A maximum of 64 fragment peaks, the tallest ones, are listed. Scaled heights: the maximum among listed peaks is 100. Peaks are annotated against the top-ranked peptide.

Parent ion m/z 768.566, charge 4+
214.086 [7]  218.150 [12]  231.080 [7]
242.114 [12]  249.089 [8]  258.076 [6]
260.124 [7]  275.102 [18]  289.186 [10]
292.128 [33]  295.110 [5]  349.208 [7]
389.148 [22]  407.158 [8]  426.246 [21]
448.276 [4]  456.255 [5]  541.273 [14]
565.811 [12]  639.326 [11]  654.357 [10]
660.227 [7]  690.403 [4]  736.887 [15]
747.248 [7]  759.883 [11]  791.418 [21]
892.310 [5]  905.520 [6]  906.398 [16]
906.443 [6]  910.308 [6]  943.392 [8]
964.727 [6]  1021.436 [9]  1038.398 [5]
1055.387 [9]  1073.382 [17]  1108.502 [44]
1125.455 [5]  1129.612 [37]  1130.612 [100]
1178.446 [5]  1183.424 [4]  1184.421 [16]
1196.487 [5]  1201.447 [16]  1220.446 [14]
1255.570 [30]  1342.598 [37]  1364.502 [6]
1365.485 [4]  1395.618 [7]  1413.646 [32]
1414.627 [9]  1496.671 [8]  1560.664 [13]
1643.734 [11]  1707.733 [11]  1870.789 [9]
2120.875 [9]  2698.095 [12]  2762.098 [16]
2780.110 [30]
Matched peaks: {"y2": 218.150, "y3": 289.186, "y4": 426.246, "y5": 541.273, "y6": 654.357, "y7": 791.418, "y8": 906.443, "y10": 1108.502, "y11": 1255.570, "y12": 1342.598, "y13": 1413.646, "y14": 1560.664, "y15": 1707.733, "y16": 1870.789, "y18": 2120.875, "y23": 2780.110, "b2": 292.128, "b9": 1201.447, "b10": 1364.502, "y13-H2O": 1395.618, "y14-CH4SO": 1496.671, "y15-CH4SO": 1643.734, "y23-H2O": 2762.098, "b2-NH3": 275.102, "b9-H2O": 1183.424, "b9-NH3": 1184.421, "int(FM(ox))": 295.110}
Possible identities:
- YQEDYDHSYYFM(ox)ASFSDDHIDHAAK (prob. 0.99)
Chemical formula: C137H179N33O47S | Calculated monoisotopic mass: 3070.2352 Da | Share of listed intensity explained: 51% | Species: Sordaria macrospora | Neutral mass: 3070.235 Da

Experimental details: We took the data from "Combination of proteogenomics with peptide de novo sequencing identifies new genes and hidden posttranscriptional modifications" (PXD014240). Sample from Sordaria macrospora. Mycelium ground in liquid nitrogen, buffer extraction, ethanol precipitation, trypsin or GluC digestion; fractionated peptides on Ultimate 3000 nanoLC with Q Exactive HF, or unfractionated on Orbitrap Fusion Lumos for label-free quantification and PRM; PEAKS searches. The sample: strain: R19027 (wild type); genotype: wild type; genome: PRJNA391581; material: mycelium; time: 7 days; medium: BMM liquid medium; method: trypsin digestion, pH 8. The enzyme used for digestion was trypsin.